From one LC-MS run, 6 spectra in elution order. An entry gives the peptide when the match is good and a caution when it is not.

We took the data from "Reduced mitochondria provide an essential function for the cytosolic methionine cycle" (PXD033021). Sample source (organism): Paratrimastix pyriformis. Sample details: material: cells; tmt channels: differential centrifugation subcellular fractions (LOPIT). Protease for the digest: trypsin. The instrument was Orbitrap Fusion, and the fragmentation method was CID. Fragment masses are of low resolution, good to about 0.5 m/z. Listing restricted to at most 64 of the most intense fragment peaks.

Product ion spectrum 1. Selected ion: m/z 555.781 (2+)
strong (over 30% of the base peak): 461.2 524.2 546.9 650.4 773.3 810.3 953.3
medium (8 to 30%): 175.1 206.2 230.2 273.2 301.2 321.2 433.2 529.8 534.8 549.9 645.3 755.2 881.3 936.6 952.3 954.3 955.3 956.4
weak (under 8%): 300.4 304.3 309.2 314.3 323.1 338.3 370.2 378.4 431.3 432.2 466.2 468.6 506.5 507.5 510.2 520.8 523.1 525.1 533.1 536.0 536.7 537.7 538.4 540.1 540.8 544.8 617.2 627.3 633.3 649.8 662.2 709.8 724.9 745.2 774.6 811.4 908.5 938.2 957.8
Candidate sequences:
1) (+229.16)-AC(+57.02)PSQYR - 80%
2) something unlisted - 20%
Labelled peaks:
y1	175.1
a1	273.2
b1	301.2
y2-NH3	321.2
y2	338.3
a2	433.2
b2	461.2
y3	466.2
parent-H2O²⁺	546.9
b4-H2O	627.3
y5-NH3	633.3
b4	645.3
y5	650.4
b5	773.3
y6	810.3
y6+i	811.4
a6	908.5

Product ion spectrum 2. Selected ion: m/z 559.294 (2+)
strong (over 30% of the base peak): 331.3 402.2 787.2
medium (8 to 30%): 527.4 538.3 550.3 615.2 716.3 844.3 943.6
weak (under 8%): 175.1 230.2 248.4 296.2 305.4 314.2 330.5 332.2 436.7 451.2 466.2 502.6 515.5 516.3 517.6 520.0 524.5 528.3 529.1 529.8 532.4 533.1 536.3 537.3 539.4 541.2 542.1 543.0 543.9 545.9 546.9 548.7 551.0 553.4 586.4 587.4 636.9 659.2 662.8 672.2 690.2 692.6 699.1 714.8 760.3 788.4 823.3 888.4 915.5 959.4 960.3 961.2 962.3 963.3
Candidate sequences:
1) (+229.16)-GDGGVGDGVR - 95%
Theoretical neutral mass: 1116.5726 Da; Matched intensity: 63%; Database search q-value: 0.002; Order taken from the database: G1-D2, G6-D7
Labelled peaks:
y1	175.1
y3-NH3	314.2
y3	331.3
b2	402.2
b4	516.3
parent-H2O²⁺	550.3
b5	615.2
y8	716.3
b7	787.2
b7+i	788.4
b8	844.3
b9	943.6

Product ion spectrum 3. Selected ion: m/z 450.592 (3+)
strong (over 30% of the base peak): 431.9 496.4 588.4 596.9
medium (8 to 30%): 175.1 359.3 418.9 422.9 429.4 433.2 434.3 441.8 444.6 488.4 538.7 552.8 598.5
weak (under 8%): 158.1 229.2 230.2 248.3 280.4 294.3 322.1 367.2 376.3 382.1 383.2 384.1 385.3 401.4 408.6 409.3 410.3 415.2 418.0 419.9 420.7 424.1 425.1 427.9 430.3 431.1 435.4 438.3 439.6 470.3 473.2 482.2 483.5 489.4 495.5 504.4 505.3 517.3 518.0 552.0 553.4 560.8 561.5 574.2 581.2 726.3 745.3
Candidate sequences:
1) (+229.16)-K(+229.16)C(+57.02)DEIAR - 75%
2) something unlisted - 25%
Labelled peaks:
y1	175.1
y3	359.3
b3²⁺	431.9
parent-H2O³⁺	444.6
y4	488.4
y4+i	489.4
b4²⁺	496.4
b5²⁺	552.8
b6²⁺	588.4

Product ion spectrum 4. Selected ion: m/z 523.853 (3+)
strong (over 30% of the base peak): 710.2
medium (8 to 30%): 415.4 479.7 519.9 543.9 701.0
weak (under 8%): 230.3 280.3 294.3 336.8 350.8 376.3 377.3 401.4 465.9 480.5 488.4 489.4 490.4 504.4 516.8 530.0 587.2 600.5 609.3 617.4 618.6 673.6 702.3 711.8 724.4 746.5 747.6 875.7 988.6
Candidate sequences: unidentified

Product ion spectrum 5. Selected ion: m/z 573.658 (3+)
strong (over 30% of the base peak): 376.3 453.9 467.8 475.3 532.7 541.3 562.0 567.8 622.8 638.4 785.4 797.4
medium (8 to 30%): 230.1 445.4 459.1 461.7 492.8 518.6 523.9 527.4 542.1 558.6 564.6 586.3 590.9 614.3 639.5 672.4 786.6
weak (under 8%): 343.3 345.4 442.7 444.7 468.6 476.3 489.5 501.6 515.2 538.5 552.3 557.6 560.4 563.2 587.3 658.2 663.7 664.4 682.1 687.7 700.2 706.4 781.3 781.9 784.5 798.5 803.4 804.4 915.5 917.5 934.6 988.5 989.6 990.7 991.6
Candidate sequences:
1) (+229.16)-DAVAPNHFYVK(+229.16) - 98%
Theoretical neutral mass: 1717.9557 Da; Matched intensity: 57%; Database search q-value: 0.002; Order taken from the database: D1-V3
Labelled peaks:
y1	376.3
y5²⁺	461.7
b7²⁺	467.8
y2	475.3
y2+i	476.3
b3	515.2
y6²⁺	518.6
b8²⁺	541.3
b4	586.3
b4+i	587.3
b9-NH3²⁺ or b9-H2O²⁺	614.3
b9²⁺	622.8
y3	638.4
y3+i	639.5
b10²⁺	672.4
y4	785.4
y4+i	786.6
b6	797.4
b6+i	798.5
b7-NH3	917.5
b7	934.6

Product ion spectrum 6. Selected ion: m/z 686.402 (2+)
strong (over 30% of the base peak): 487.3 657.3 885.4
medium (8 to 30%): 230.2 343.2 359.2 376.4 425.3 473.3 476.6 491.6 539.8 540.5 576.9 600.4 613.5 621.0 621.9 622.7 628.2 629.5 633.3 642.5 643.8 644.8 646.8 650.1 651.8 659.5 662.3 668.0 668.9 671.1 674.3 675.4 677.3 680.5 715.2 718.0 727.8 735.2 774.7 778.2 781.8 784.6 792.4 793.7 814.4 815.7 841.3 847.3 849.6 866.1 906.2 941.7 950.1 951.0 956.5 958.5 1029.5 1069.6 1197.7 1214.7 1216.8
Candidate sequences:
1) (+229.16)-LAGWLDALQR - 90%
Theoretical neutral mass: 1370.7873 Da; Matched intensity: 33%; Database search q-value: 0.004; Order taken from the database: G3-W4, L5-D6
Labelled peaks:
b1	343.2
y4	487.3
b4	657.3
parent-H2O²⁺	677.3
y6	715.2
b6	885.4
b7	956.5
y8	958.5
y9	1029.5
b8	1069.6
b9	1197.7